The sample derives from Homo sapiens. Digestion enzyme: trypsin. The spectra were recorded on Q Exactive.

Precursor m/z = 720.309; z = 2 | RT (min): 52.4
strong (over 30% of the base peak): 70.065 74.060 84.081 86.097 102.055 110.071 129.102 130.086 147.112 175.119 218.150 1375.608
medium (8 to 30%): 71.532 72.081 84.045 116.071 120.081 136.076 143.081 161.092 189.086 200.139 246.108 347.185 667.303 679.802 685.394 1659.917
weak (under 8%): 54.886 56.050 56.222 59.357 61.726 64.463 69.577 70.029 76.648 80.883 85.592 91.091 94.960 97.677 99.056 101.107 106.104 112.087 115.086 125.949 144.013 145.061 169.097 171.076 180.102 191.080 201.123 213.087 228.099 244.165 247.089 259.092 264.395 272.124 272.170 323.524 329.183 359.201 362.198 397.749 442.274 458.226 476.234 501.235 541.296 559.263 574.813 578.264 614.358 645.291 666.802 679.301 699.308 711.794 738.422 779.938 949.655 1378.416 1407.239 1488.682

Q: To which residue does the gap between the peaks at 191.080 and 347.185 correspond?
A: Delta = 156.105; match: arginine (R) (residue mass 156.101).

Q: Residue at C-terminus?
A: K, lysine.

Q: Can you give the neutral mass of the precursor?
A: Mass (neutral) 1438.603 Da, computed as (m/z − 1.00728) × 2.

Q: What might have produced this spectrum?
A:
* [Carbamyl]-FRPDM[Oxidation]EEEEAK [good]

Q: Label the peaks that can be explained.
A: 147.112 y1, 218.150 y2, 476.234 y4, 191.080 b1, 347.185 b2, 559.263 b4, 129.102 y1-H2O, 130.086 y1-NH3, 200.139 y2-H2O, 201.123 y2-NH3, 329.183 y3-H2O, 458.226 y4-H2O, 711.794 parent-NH3++, 70.065 imm. P, 84.045 imm. E-H2O, 84.081 imm. K-NH3, 101.107 imm. K, 102.055 imm. E, 112.087 imm. R-NH3, 120.081 imm. F

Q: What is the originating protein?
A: Proteasome subunit beta type-7 (PSMB7, Q99436), residues 185 to 195.